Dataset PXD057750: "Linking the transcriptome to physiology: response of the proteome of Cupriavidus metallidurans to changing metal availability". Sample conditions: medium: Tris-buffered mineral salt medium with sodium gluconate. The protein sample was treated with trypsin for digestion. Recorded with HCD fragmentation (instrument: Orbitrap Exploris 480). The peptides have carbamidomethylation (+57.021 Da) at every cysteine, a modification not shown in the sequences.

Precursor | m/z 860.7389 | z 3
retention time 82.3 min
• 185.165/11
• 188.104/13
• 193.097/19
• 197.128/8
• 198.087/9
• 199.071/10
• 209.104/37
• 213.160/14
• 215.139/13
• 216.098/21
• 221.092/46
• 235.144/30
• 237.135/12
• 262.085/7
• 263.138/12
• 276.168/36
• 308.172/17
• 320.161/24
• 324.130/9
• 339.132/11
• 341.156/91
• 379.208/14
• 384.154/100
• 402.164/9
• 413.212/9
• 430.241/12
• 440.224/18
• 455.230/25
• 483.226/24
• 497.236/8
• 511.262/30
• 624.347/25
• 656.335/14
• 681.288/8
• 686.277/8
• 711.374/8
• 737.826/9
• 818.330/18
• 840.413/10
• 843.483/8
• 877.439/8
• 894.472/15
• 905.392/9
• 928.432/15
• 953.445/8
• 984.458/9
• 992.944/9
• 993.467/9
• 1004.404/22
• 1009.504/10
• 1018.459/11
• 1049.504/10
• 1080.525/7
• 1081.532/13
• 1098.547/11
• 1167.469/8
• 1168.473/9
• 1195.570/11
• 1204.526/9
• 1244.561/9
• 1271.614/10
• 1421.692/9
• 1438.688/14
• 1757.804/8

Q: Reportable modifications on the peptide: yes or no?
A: No, nothing to report.

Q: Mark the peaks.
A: 341.156 [y(3) +HAN], 440.224 [y(4) +V], 511.262 [y(5) +A], 624.347 [y(6) +I], 894.472 [y(9) +GNV], 1009.504 [y(10) +D], 1195.570 [y(12) +DA], 1438.688 [y(14) +DK], 928.432 [y(18)^2], 1049.504 [y(20)^2 +IE], 221.092 [b(2) +YG], 384.154 [b(3) +Y], 483.226 [b(4) +V], 324.130 [y(3)-17], 193.097 [a(2)], 455.230 [a(4)], 185.165 [internal VI-28], 209.104 [internal HA], 213.160 [internal VI], 235.144 [internal YV-28], 237.135 [internal VH], 262.085 [internal CT], 263.138 [internal YV], 308.172 [internal AVH], 320.161 [internal GYV], 379.208 [internal AVHA]

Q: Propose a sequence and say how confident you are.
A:
1. YGYVIECTGVDKDADGNVIAVHAN, probability 99%